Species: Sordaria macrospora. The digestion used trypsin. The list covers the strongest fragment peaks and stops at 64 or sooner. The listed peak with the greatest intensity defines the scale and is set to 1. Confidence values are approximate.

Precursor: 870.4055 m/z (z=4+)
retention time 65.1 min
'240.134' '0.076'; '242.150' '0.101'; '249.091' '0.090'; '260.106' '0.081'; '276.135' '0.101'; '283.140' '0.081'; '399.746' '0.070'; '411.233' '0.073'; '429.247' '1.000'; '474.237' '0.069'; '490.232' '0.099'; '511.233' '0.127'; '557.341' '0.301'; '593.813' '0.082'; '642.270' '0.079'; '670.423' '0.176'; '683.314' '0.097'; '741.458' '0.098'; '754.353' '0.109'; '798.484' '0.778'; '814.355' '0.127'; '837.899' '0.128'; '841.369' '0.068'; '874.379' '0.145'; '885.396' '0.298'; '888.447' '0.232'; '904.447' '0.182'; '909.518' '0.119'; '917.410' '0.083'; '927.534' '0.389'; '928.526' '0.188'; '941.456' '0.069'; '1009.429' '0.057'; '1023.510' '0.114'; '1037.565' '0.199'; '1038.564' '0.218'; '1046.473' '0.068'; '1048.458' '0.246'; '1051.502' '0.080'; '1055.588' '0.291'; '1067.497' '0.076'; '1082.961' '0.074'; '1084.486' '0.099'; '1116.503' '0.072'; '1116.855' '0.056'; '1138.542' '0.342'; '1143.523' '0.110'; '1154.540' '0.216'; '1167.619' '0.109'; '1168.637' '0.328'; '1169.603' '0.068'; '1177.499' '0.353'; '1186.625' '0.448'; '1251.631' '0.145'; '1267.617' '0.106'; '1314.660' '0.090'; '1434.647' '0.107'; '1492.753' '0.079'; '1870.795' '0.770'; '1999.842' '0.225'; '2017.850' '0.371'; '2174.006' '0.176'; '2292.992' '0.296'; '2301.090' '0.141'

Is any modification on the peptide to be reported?
Yes. Present: carbamidomethylation on C5.

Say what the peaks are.
y4 at 429.247, y5 at 557.341, y6 at 670.423, y7 at 741.458, y8 at 798.484, y8^2 at 399.746, y9 at 927.534, y10 at 1055.588, y11 at 1186.625, y11^2 at 593.813, y12 at 1314.660, y17^2 at 941.456, y19 at 2174.006, b6 at 642.270, b8 at 814.355, b9 at 885.396, b10 at 1048.458, b11 at 1177.499, b13 at 1434.647, b17 at 1870.795, b18 at 2017.850, b18^2 at 1009.429, b19^2 at 1082.961, b20 at 2292.992, y4-H2O at 411.233, y9-H2O at 909.518, y10-H2O at 1037.565, y10-NH3 at 1038.564, y11-H2O at 1168.637, y11-NH3 at 1169.603, y16-NH3^2 at 904.447, b18-H2O at 1999.842, int. GAI at 242.150, int. C(cam)V at 260.106, int. FQ at 276.135, int. PGQ at 283.140, int. PGPC(cam)V at 511.233

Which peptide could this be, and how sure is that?
MPGPC(cam)VTAAYEKEYGTDFFQMQEGAIKPGQK
Conf.: confident, 98%

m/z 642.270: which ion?
The m/z 642.270 peak is b6, meaning the first 6 residues (MPGPCV), charge 1+.

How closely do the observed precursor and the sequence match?
Computed m/z 870.4084, giving -3.3 ppm error.

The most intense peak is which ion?
The ion y4 gives the peak at m/z 429.247; it corresponds to the last 4 residues (PGQK), charge 1+.

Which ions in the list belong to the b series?
b6, b8, b9, b10, b11, b13, b17, b18, b19 and b20.